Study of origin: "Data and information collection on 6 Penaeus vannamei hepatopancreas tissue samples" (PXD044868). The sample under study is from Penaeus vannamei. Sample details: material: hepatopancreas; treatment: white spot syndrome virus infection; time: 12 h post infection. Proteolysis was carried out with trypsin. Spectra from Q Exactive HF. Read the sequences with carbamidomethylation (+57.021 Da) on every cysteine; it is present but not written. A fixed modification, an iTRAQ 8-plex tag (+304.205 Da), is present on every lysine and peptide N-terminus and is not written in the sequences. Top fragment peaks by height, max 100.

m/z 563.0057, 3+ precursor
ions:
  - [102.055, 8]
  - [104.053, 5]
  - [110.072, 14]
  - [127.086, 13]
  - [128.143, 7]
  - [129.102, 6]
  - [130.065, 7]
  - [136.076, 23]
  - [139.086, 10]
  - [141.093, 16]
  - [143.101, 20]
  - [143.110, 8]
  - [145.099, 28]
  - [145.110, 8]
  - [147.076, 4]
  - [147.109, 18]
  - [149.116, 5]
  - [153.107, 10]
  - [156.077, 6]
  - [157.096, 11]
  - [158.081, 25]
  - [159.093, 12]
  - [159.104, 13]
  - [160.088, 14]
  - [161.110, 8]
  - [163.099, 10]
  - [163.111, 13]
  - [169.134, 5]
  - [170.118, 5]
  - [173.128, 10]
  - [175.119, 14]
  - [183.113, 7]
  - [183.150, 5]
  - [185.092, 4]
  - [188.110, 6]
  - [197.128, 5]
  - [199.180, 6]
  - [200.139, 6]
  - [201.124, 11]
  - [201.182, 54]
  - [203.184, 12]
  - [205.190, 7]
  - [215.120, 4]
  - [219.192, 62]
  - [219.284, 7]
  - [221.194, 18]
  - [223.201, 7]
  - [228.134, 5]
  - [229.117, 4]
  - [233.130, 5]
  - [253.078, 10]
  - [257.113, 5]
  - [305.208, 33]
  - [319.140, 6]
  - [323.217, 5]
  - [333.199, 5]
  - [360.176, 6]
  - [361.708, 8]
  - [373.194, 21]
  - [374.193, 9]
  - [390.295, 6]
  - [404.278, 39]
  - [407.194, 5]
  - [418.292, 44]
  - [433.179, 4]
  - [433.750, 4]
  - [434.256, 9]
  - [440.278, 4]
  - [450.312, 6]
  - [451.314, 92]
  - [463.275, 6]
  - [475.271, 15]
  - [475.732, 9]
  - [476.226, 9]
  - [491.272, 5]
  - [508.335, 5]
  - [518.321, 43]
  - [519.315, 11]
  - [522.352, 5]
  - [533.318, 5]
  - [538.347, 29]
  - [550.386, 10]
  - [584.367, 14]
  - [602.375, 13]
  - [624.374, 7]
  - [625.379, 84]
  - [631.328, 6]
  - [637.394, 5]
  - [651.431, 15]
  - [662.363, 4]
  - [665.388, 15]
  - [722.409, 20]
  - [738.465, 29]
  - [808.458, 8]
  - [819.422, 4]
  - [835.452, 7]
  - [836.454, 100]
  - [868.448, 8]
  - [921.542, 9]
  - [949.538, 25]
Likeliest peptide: VNFGNIISSK
ID confidence: 0.99
Molecular formula: C62[13C]14H127N19[15N]2O21
Calculated mass: 1685.9926 Da
Residues the ladder does not order: none
Annotation:
451.314	y(1) +K
538.347	y(2) +S
625.379	y(3) +S
738.465	y(4) +I
404.278	b(1) +V
518.321	b(2) +N
665.388	b(3) +F
722.409	b(4) +G
836.454	b(5) +N
949.538	b(6) +I
819.422	b(5)-NH3
637.394	a(3)
808.458	a(5)
921.542	a(6)
319.140	internal NFG
433.179	internal NFGN
305.208	whole tag